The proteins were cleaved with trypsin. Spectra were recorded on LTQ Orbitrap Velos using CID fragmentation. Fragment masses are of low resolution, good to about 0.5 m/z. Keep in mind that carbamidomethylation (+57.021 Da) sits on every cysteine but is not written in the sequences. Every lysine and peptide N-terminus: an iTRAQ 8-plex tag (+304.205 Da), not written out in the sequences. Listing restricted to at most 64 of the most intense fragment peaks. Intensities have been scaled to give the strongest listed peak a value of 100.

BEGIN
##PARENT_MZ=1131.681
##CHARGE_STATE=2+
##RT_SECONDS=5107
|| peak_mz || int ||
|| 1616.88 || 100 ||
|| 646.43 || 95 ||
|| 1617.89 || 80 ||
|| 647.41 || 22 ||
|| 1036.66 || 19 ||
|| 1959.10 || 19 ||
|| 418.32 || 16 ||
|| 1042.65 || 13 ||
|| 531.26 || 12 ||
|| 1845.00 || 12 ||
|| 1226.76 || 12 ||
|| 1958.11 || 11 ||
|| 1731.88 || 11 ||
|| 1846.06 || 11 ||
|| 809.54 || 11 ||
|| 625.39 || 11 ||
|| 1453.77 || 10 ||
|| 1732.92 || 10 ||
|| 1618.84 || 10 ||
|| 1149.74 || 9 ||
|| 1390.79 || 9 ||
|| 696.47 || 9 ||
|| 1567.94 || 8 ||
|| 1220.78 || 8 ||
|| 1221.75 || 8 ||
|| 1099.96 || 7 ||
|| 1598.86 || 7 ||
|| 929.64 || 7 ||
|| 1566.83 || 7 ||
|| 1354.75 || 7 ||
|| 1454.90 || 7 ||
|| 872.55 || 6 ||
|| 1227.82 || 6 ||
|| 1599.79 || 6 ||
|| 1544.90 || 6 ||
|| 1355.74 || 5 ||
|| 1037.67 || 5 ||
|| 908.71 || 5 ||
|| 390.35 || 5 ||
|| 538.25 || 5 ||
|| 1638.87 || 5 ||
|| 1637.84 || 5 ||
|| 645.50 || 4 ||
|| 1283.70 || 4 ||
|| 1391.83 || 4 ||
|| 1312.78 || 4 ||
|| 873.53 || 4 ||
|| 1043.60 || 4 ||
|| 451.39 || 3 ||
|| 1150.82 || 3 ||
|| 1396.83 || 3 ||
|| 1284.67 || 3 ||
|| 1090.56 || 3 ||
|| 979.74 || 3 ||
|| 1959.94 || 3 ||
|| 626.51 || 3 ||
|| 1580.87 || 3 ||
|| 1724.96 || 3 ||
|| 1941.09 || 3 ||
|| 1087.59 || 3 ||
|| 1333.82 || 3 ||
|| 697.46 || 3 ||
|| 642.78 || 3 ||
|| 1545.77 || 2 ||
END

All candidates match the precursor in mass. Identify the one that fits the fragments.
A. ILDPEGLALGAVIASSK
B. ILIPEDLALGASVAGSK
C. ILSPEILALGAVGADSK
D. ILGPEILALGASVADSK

A
How many b and y ions match? 28 for A, 10 for B, 7 for C and 7 for D.

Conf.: 99%
Matched peaks: y1 (451.39); y2 (538.25); y3 (625.39); y4 (696.47); y5 (809.54); y6 (908.71); y7 (979.74); y8 (1036.66); y9 (1149.74); y10 (1220.78); y11 (1333.82); y12 (1390.79); y14 (1616.88); y15 (1731.88); y16 (1845.00); b1 (418.32); b2 (531.26); b3 (646.43); b5 (872.55); b6 (929.64); b7 (1042.65); b9 (1226.76); b10 (1283.70); b11 (1354.75); b12 (1453.77); b13 (1566.83); b15 (1724.96); a1 (390.35); y3 isotope (626.51); b3 isotope (647.41); y4 isotope (697.46); b5 isotope (873.53); y8 isotope (1037.67); b7 isotope (1043.60); y9 isotope (1150.82); y10 isotope (1221.75); b9 isotope (1227.82); b10 isotope (1284.67); b11 isotope (1355.74); y12 isotope (1391.83); b12 isotope (1454.90); b13 isotope (1567.94); y14 isotope (1617.89); y15 isotope (1732.92); y16 isotope (1846.06)